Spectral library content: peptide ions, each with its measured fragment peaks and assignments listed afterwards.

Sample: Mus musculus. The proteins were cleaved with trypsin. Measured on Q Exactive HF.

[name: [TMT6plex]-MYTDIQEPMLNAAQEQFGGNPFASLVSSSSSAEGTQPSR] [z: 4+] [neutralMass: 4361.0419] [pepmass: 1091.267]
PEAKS
120.08=134 Imm-F
138.06=43
153.10=97
158.09=57 y1-NH3
175.12=165 y1
186.09=85 int. NA
200.10=44 int. AQ
201.11=161 int. PM-CO
201.12=43 int. SL
212.10=43 int. NP
217.13=201 int. PF-CO
228.13=55 int. LN
229.09=52 int. GGN
229.10=216 int. PM
230.17=225 tag ion
240.10=95 int. QE-H2O
241.08=89
245.13=131 int. PF
257.12=45 int. NAA
258.11=198 int. QE
299.17=83 int. LNA
316.17=131 int. PFA
340.13=76
342.18=158 y3-NH3
359.20=433 y3
361.21=156 b1
368.16=53 int. QEQ-H2O
369.14=85
376.16=52 int. FGGN
385.19=115
386.17=43 int. QEQ
403.20=70 int. PFAS
427.22=48
456.23=131 int. PMLN
487.26=82 y4
498.27=52
524.27=134 b2
527.26=170 int. PMLNA
555.77=86
588.31=54 y5
604.30=56
610.41=49
625.32=100 b3
645.33=350 y6
740.35=1000 b4
774.37=131 y7
818.90=105
845.41=131 y8
853.43=421 b5
870.46=65
932.44=135 y9
953.50=60 a6
981.49=447 b6
1019.48=152 y10
1082.54=98 a7
1106.51=127 y11
1110.53=782 b7
1193.54=124 y12
1262.56=55 y13-H2O
1280.57=361 y13
1338.63=96 b9
1361.63=44 y14-H2O
1379.64=157 y14
1579.75=64 y16
$$$$
Conf.: high, 99%

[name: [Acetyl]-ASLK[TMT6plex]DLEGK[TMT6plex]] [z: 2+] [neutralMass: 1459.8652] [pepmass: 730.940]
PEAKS
120.08=25
133.04=23
136.08=23
175.12=67
175.16=43
176.16=66
186.15=27
188.16=106
201.09=35 b2
211.44=64
229.17=23
230.17=1000 tag ion
246.16=25
248.18=52
273.21=28
287.19=58
296.16=22 b3-H2O
301.21=25
313.24=38
315.26=24
331.22=23
358.23=42
359.21=51
372.28=42
376.28=148 y1
386.26=35
400.28=89
433.30=268 y2
471.31=58
472.30=39
473.29=22
513.36=52
544.33=27 y3-H2O
558.34=27
562.34=106 y3
573.34=24
574.36=37 y6 2+
601.34=35
614.41=44
630.90=26 y7 2+
643.43=51 a4
671.43=102 b4
673.41=35 int. SLK[TMT6plex]D
674.42=57 y8 2+
675.42=198 y4
718.38=38
721.94=24 p-H2O 2+
786.46=350 b5
790.45=109 y5
794.46=55
871.54=46 a6
896.36=24
899.54=63 b6
931.49=30
990.59=36
1000.59=58 a7
1028.58=96 b7
1085.60=24 b8
1103.61=36
1231.71=29
1284.74=24
1285.73=36
1302.75=109
1303.75=203
$$$$
Conf.: high, 99%

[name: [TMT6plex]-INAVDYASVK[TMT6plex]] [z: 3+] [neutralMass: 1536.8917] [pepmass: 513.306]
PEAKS
120.08=226
136.08=1000 Imm-Y
147.08=31
157.13=41
158.09=26
159.11=83
171.11=27 int. AV
173.09=27
175.12=87
176.16=39
188.16=40
207.11=44
211.52=73
211.53=61
215.10=37 int. VD
230.17=579 tag ion
248.18=156
251.10=129 int. DY-CO
273.12=28
279.10=31 int. DY
291.69=27
315.26=91 a1
320.70=28
334.70=24
343.25=224 b1
375.27=34
376.28=890 y1
392.25=44
393.23=30
393.26=125
395.27=286
396.26=157
414.29=25
429.30=28 a2
437.21=34
457.30=363 b2
475.34=232 y2
500.34=220 a3
505.32=29
506.32=47
528.33=584 b3
531.33=58
544.37=28 y3-H2O
546.38=33
550.30=29
562.34=33
562.38=414 y3
572.36=25
577.35=62
599.41=57 a4
615.40=41 y4-H2O
627.40=142 b4
633.41=104 y4
644.38=108
661.33=25
670.45=44
679.37=28
680.38=30
706.40=86
741.43=38
742.43=895 b5
840.41=36
877.50=29 a6
905.49=49 b6
$$$$
Conf.: high, 99%

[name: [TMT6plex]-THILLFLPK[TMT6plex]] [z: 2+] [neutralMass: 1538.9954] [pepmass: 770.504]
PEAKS
120.08=90 Imm-F
136.08=23
141.10=19
155.08=32
156.08=22
175.12=138
175.16=94
183.15=395 int. LP-CO
186.15=21
188.16=99
195.11=31
211.14=102 int. LP
211.48=46
211.48=378
223.16=75 int. HI-CO
227.18=75 int. IL
230.17=851 tag ion
239.11=24
248.18=86
251.15=86 int. HI
252.13=21
287.19=30
291.18=20
301.21=40
303.22=129 a1
313.21=25
313.24=21
326.17=28
331.22=222 b1
346.22=24
352.20=21
364.23=38 int. HIL
374.24=34 int. LLF
376.28=300 y1
388.24=40
415.23=22
424.25=24
440.28=136 a2
445.26=23
450.27=67 b2-H2O
455.21=39
468.28=493 b2
473.33=1000 y2
477.32=27 int. HILL
487.33=21 int. ILLF
506.83=87
516.31=105
546.31=26
553.37=175 a3
574.30=76
581.36=352 b3
586.41=90 y3
671.35=71
694.45=289 b4
733.48=79 y4
807.53=175 b5
841.48=117
846.57=25 y5
926.60=33 a6
954.60=100 b6
$$$$
Conf.: high, 99%